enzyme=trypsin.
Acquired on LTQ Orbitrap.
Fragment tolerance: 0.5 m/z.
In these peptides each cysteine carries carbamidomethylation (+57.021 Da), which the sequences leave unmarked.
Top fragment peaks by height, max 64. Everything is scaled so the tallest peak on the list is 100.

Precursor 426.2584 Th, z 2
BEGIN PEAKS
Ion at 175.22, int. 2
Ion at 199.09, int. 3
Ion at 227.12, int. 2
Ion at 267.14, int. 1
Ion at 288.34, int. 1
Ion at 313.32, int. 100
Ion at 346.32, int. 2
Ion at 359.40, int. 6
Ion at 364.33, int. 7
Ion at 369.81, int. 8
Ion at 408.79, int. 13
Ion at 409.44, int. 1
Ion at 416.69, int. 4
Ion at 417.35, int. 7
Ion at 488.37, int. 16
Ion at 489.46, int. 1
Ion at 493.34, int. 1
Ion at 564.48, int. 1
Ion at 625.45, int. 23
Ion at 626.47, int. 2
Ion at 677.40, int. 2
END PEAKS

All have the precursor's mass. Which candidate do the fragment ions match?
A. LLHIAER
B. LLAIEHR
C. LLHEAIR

It's C: LLHEAIR. b and y ions matched: 8 for A, 6 for B and 12 for C.

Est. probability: 99%
Interpreted peaks: 313.32 -> y5++, 625.45 -> y5, 488.37 -> y4, 369.81 -> y6++, 417.35 -> p-H2O++, 364.33 -> b3, 359.40 -> y3, 227.12 -> b2, 346.32 -> b3-H2O, 626.47 -> y5 M+1, 175.22 -> y1, 493.34 -> b4, 489.46 -> y4 M+1